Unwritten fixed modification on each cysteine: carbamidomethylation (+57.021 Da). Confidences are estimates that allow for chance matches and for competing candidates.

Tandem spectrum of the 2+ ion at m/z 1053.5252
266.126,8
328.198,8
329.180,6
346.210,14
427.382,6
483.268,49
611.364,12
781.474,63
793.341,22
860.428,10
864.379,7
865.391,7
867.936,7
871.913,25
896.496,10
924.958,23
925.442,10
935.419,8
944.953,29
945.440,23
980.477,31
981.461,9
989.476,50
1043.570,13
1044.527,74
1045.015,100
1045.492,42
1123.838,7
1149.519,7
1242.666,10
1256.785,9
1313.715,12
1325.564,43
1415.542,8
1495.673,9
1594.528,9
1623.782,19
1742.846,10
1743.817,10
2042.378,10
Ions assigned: [(346.210, "y3 +QAK"), (483.268, "y4 +H"), (611.364, "y5 +K"), (781.474, "y7 +GL"), (896.496, "y8 +D"), (1043.570, "y9 +F"), (1242.666, "y11 +AQ"), (1313.715, "y12 +A"), (860.428, "y16^2"), (924.958, "y17^2 +E"), (989.476, "y18^2 +E"), (793.341, "b7"), (864.379, "b8 +A"), (935.419, "b9 +A"), (1325.564, "b12 +QFD"), (1495.673, "b14 +GL"), (1623.782, "b15 +K"), (944.953, "b17^2 +HQ"), (980.477, "b18^2 +A"), (328.198, "y3-H2O"), (329.180, "y3-NH3"), (1742.846, "b16-H2O"), (1743.817, "b16-NH3"), (871.913, "b16-H2O^2"), (1044.527, "p-H2O^2"), (1045.015, "p-NH3^2"), (266.126, "int(HQ)")]
Best hit: KEEGYGEAAQFDGLKHQAK 0.99
Mods: none
Matched intensity: 81%
Backbone bonds with an ion: 14 of 18
From protein: Protein-arginine deiminase type-1 (PADI1, Q9ULC6)
Location: 506-524
Neutral mass: 2105.036 Da
Order not shown by the fragments: G4-E7, G13-L14

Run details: The biological source of the sample is Homo sapiens. The proteins had been digested by trypsin. These are HCD spectra.